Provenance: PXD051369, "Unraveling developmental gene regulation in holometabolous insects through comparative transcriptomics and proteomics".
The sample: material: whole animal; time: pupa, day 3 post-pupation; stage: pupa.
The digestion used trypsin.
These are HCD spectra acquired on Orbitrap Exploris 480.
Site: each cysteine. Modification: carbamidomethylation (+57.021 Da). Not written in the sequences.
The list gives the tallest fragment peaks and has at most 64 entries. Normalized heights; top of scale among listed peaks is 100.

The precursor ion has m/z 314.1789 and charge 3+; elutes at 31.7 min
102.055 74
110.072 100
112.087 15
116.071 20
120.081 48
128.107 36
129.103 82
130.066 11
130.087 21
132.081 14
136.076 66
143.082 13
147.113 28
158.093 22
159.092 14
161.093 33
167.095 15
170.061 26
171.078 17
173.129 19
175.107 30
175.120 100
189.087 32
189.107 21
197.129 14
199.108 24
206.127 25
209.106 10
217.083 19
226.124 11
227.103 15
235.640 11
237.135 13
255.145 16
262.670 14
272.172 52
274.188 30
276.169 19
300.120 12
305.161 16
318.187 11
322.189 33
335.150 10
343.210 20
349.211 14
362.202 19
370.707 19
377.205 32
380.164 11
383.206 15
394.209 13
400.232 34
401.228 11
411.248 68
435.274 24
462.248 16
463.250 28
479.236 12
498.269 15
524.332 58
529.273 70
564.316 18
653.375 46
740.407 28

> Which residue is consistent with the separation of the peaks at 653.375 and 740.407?
The gap amounts to 87.032; the matching residue is serine (S) at residue mass 87.032.

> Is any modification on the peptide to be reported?
Negative.

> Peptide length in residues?
8 residues in total.

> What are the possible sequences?
- VTSEIHVR	very strong

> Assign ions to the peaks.
110.072: imm(H) | 175.120: y1 | 102.055: imm(E) | 411.248: y3 | 524.332: y4 | 653.375: y5 | 274.188: y2 | 740.407: y6 | 206.127: y3^2+ | 158.093: y1-NH3 | 173.129: a2 | 370.707: y6^2+ | 112.087: imm(R-NH3) | 262.670: y4^2+ | 318.187: y5-H2O^2+